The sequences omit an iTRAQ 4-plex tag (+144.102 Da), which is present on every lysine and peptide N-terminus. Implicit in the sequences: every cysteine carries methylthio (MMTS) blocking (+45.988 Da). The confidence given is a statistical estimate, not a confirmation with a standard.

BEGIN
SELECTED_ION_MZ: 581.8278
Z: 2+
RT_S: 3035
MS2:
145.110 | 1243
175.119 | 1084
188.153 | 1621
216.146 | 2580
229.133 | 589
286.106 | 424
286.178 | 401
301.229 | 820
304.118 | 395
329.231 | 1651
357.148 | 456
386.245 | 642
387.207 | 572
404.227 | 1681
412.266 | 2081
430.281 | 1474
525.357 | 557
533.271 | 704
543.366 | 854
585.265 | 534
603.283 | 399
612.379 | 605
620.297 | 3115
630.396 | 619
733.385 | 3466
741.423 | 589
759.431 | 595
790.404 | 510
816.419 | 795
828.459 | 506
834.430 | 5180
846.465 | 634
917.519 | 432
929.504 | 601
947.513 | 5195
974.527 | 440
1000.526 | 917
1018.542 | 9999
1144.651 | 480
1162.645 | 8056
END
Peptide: ALTLSESAAR (near certain)
Modified residues: only the fixed ones
Molecular formula: C46[13C]3H87N14[15N]O17
Share of listed intensity explained: 61%
Backbone bonds with an ion: 9 of 9
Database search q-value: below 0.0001
Source protein: Iron-binding protein IscA (iscA, B7J5X1)
Residues: 2-11
Measured neutral mass: 1161.641 Da
Peak labels: 145.110 whole tag | 175.119 y1 | 188.153 a1 | 216.146 b1 | 229.133 y2-NH3 | 329.231 b2 | 404.227 y4 | 412.266 b3-H2O | 430.281 b3 | 525.357 b4-H2O | 533.271 y5 | 543.366 b4 | 603.283 y6-NH3 | 612.379 b5-H2O | 620.297 y6 | 630.396 b5 | 733.385 y7 | 741.423 b6-H2O | 759.431 b6 | 816.419 y8-H2O | 828.459 b7-H2O | 834.430 y8 | 846.465 b7 | 917.519 b8 | 929.504 y9-H2O | 947.513 y9

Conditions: The sample under study is from Acidithiobacillus ferrooxidans ATCC 53993. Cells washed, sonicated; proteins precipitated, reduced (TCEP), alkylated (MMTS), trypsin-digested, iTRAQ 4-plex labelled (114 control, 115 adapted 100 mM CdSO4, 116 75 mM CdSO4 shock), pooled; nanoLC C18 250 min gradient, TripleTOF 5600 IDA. Sample conditions: strain: ATCC 53993; material: cells; itraq mix: control (114), adapted to 100 mM CdSO4 (115), 60 min shock in 75 mM CdSO4 (116). Digest: trypsin. MS instrument: TripleTOF 5600.